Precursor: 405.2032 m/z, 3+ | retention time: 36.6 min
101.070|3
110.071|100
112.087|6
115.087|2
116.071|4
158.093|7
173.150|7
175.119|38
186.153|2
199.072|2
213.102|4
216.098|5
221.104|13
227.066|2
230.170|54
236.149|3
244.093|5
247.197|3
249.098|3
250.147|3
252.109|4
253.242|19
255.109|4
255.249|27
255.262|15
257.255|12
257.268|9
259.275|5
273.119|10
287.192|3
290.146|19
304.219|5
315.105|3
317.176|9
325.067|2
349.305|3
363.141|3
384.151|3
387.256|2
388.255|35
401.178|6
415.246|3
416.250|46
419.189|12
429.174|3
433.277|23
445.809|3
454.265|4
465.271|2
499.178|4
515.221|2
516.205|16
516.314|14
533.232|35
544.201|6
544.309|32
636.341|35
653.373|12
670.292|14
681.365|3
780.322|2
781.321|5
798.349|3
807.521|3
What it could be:
1. [TMT6plex]-WQHNEDR (very high, 99%)
PTMs: a TMT 6/10/11-plex tag on the N-terminus
Molecular formula: C49[13C]4H77N16[15N]O16
Monoisotopic mass: 1212.5839 Da
Precursor error: +3.2 ppm
Intensity explained: 65%
Bonds covered: 6 of 6
Protein's organism: Cyprinodon variegatus
Precursor neutral mass: 1212.588 Da
Residues whose order the peaks leave open: none
Assignments:
175.12 y1 +R
290.15 y2 +D
419.19 y3 +E
533.23 y4 +N
670.29 y5 +H
798.35 y6 +Q
416.25 b1 +[TMT6plex]-W
544.31 b2 +Q
681.37 b3 +H
158.09 y1-NH3
273.12 y2-NH3
401.18 y3-H2O
515.22 y4-H2O
516.21 y4-NH3
781.32 y6-NH3
388.26 a1
516.31 a2
653.37 a3
216.10 int(NE-CO)
244.09 int(NE)
252.11 int(HN)
101.07 Q immonium
110.07 H immonium
112.09 R-NH3 immonium
230.17 whole tag

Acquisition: Source organism: Cyprinodon variegatus. The sample: run type: fraction series; material: liver; sex: male; TMT mix: 5 ethinyl estradiol 100 ng/L pools and 5 solvent control (DMSO) pools; time: 7 days exposure. Protease used: trypsin. Mass spectrometer: LTQ Orbitrap Elite.